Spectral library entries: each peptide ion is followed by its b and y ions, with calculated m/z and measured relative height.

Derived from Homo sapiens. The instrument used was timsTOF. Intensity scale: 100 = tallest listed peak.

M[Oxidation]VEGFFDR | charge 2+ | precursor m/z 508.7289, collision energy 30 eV
376.154 100 b3
437.214 93 y3
584.283 94 y4
641.304 75 y5
770.347 84 y6
869.415 93 y7

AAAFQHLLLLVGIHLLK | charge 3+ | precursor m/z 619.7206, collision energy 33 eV
373.281 40 y3
483.282 61 b9++
510.340 43 y4
626.305 71 b6
680.445 100 y6
684.958 64 y12++
739.389 32 b7
742.940 53 b14++
779.514 38 y7
822.522 68 y14++
852.473 54 b8
858.040 81 y15++
892.598 29 y8
893.559 37 y16++
965.557 37 b9
1005.682 57 y9
1078.641 27 b10
1118.766 26 y10
1368.909 43 y12

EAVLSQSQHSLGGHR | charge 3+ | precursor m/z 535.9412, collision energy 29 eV
369.199 58 y3
426.221 45 y4
489.747 60 y9++
539.305 17 y5
553.776 67 y10++
597.292 57 y11++
626.337 22 y6
628.330 40 b6
653.834 100 y12++
703.368 65 y13++
763.396 51 y7
891.454 27 y8
978.486 27 y9

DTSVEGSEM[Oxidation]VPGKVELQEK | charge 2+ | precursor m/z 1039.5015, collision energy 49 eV
276.155 100 y2
517.298 55 y4
646.341 91 y5
676.278 62 b7
805.321 61 b8
952.356 77 b9
1027.578 51 y9
1051.425 40 b10
1126.647 28 y10
1432.662 49 b14
1489.757 72 y13

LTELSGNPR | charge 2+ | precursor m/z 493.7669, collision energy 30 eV
272.172 21 y2
386.215 17 y3
443.236 10 y4
530.268 47 y5
601.319 12 b6
643.352 100 y6
772.395 41 y7
873.442 14 y8

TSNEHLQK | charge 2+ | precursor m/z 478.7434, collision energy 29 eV
275.171 67 y2
388.255 100 y3
525.314 88 y4
654.357 39 y5
682.315 43 b6
768.400 36 y6
855.432 66 y7

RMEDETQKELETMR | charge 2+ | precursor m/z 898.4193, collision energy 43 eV
407.207 100 y3
532.218 43 b4
661.261 37 b5
890.367 37 b7
1135.578 37 y9
1147.505 18 b9

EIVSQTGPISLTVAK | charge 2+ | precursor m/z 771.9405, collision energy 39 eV
243.134 71 b2
317.218 87 y3
418.266 63 y4
557.293 45 b5
618.382 21 y6
658.341 58 b6
828.519 60 y8
885.540 53 y9
986.588 97 y10
1114.647 100 y11

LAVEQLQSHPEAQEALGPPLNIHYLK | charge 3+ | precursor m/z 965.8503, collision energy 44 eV
260.197 52 y2
413.239 34 b4
499.295 44 y8++
541.298 60 b5
547.821 100 y9++
560.319 43 y4
576.332 60 y10++
632.874 69 y11++
652.336 48 b12++
654.382 54 b6
673.403 57 y5
716.365 54 b13++
732.914 45 y13++
780.886 78 b14++
782.441 92 b7
787.446 73 y6
796.943 73 y14++
816.405 46 b15++
872.947 44 b16++
901.458 39 b17++
997.583 76 y8
1006.532 43 b9
1014.039 43 y18++
1057.555 44 y19++
1094.636 17 y9
1121.584 70 y20++
1151.657 86 y10
1178.126 23 y21++
1237.145 78 b23++
1242.156 44 y22++
1264.741 21 y11
1303.664 34 b12
1306.677 31 y23++
1335.778 8 y12
1356.211 65 y24++
1464.821 25 y13

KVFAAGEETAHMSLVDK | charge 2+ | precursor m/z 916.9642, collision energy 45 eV
375.239 28 b3
517.313 79 b5
703.377 75 b7
829.424 76 y7
832.420 100 b8
900.461 23 y8

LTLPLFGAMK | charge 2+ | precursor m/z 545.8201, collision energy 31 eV
278.153 29 y2
349.190 43 y3
406.212 11 y4
553.280 24 y5
666.364 60 y6
763.417 100 y7
876.501 43 y8
977.549 27 y9